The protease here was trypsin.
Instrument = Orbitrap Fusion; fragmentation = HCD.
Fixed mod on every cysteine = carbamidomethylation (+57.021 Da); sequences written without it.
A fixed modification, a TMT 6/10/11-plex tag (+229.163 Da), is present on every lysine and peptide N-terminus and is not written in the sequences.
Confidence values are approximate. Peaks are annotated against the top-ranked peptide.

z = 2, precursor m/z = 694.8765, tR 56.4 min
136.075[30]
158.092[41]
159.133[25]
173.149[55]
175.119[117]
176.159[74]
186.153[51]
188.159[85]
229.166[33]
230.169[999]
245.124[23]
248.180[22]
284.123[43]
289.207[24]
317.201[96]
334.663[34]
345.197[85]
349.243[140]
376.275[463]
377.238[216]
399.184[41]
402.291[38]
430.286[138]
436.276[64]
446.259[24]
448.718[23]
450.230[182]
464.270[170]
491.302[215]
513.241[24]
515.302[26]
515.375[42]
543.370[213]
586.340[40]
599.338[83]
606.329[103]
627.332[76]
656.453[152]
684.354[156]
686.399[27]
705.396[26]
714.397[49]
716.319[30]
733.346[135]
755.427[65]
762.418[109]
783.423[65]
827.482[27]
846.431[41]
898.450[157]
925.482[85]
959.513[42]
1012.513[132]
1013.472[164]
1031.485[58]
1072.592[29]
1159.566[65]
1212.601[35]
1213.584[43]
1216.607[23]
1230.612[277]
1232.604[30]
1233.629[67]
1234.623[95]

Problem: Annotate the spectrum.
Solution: 376.275 = y1 | 491.302 = y2 | 606.329 = y3 | 705.396 = y4 | 762.418 = y5 | 925.482 = y6 | 1012.513 = y7 | 377.238 = b1 | 464.270 = b2 | 627.332 = b3 | 684.354 = b4 | 783.423 = b5 | 898.450 = b6 | 1013.472 = b7 | 446.259 = b2-H2O | 349.243 = a1 | 436.276 = a2 | 599.338 = a3 | 755.427 = a5 | 136.075 = immonium Y | 230.169 = intact tag

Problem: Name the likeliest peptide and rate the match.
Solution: FSYGVDDK
Estimated probability: 0.99

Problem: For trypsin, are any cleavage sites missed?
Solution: None were missed.